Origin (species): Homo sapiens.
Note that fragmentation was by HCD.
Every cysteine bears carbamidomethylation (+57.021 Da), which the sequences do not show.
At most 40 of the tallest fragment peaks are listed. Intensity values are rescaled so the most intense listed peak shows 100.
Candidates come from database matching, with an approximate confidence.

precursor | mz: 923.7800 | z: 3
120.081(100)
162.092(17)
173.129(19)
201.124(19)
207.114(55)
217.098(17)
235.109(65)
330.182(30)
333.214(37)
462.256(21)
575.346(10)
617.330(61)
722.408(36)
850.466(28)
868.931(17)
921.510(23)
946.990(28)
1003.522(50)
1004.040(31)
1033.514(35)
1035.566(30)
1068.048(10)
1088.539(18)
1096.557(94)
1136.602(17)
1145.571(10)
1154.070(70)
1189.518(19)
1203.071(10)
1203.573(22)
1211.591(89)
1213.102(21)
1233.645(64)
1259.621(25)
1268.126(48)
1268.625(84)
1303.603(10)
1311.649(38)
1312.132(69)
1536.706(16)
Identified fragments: 120.081 [immonium F] | 173.129 [internal-SL-CO] | 201.124 [internal-SL] | 207.114 [a2] | 217.098 [b2-H2O] | 235.109 [b2] | 330.182 [b3-H2O] | 333.214 [y3] | 462.256 [y4] | 575.346 [y5] | 617.330 [y11 2+] | 722.408 [y6] | 850.466 [y7] | 868.931 [y15 2+] | 921.510 [y8] | 946.990 [y16 2+] | 1003.522 [y17 2+] | 1033.514 [b9] | 1035.566 [y9] | 1068.048 [y18 2+] | 1096.557 [y19 2+] | 1136.602 [y10] | 1145.571 [y20-NH3 2+] | 1154.070 [y20 2+] | 1203.071 [y21-NH3 2+] | 1203.573 [y21-NH3 2+ isotope] | 1211.591 [y21 2+] | 1233.645 [y11] | 1259.621 [y22-NH3 2+] | 1268.126 [y22 2+] | 1268.625 [y22 2+ isotope] | 1303.603 [b23-NH3 2+] | 1311.649 [y23 2+] | 1312.132 [b23 2+] | 1536.706 [b13]
What it could be:
  FSLDDGELRPYNEPTNAQFLESVK (90%)
Mods: none; Theoretical neutral mass: 2768.3293 Da; Error: -4.0 ppm; Bonds covered: 19 of 23; Observed mass: 2768.318 Da; Residues the ladder does not order: P10-E13, S22-V23